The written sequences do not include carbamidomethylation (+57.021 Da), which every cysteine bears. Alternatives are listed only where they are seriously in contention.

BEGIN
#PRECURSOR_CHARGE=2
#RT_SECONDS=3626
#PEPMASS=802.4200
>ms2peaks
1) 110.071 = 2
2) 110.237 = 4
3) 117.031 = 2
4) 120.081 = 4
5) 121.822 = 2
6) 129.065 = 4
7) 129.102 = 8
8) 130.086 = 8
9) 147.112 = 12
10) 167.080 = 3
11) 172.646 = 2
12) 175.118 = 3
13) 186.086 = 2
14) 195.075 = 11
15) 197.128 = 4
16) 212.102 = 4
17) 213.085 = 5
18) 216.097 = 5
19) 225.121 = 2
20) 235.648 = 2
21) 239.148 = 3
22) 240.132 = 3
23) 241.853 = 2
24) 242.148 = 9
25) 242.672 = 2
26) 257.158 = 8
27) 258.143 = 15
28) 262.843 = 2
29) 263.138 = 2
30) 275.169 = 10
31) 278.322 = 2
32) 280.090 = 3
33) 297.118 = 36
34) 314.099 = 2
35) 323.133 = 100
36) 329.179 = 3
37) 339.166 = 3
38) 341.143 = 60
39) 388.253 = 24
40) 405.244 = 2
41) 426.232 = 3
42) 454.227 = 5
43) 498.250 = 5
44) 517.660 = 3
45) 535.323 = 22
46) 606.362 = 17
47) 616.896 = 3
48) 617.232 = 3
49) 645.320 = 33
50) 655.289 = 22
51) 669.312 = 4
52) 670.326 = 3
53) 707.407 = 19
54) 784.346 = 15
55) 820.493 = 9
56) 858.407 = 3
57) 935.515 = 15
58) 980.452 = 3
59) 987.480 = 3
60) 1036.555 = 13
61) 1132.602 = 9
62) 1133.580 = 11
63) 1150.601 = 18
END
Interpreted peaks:
147.112: y1
275.169: y2
388.253: y3
535.323: y4
606.362: y5
707.407: y6
820.493: y7
935.515: y8
1036.555: y9
1150.601: y10
213.085: b2
341.143: b3
454.227: b4
669.312: b6
784.346: b7
129.102: y1-H2O
130.086: y1-NH3
257.158: y2-H2O
258.143: y2-NH3
1132.602: y10-H2O
1133.580: y10-NH3
195.075: b2-H2O
323.133: b3-H2O
980.452: b9-H2O
426.232: a4
216.097: internal NT
242.148: internal QL
329.179: internal LNT
120.081: immonium F
Proposed peptide: (-17.03)-QTQLNTDLTAFLQK
Estimated confidence: 99%
Mods: cyclisation to pyroglutamate on the N-terminus
Chemical formula: C71H114N18O24
Precursor error: +0.1 ppm
Intensity explained: 72%
Protein: RWD domain-containing protein 2B (RWDD2B, P57060)
Residues: 130-143
Measured neutral mass: 1602.825 Da
Order not shown by the fragments: Q1-T2

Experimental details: The sample was prepared from Homo sapiens. The method of fragmentation was HCD.